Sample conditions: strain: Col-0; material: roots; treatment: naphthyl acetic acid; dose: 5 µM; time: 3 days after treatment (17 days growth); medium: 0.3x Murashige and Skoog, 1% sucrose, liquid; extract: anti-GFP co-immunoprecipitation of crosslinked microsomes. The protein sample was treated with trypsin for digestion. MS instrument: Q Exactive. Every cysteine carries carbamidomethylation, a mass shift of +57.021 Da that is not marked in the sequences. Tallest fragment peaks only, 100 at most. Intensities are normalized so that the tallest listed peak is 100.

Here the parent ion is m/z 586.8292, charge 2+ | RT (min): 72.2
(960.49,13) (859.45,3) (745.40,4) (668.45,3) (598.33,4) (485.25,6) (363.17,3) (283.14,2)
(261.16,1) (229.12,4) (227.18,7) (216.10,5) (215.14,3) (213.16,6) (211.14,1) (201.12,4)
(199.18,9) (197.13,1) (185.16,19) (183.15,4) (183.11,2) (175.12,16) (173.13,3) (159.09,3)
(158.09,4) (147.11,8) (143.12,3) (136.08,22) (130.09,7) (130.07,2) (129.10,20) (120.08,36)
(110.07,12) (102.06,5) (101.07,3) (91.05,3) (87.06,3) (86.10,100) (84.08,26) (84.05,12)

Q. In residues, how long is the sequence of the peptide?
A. 9 residues in total.

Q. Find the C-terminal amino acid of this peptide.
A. The residue is arginine (R).

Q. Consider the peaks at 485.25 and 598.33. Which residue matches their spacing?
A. Spacing 113.08 -> leucine or isoleucine (L/I), residue mass 113.08.

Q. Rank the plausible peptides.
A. LVTNFLYFR 0.99

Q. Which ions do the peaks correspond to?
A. 86.10 is immonium L/I; 87.06 is immonium N; 120.08 is immonium F; 136.08 is immonium Y; 158.09 is y1-NH3; 173.13 is internal VT-CO; 175.12 is y1; 183.11 is internal VT-H2O; 185.16 is a2; 201.12 is internal VT; 213.16 is b2; 216.10 is internal TN; 261.16 is internal FL; 363.17 is internal TNF; 485.25 is y3; 598.33 is y4; 745.40 is y5; 859.45 is y6; 960.49 is y7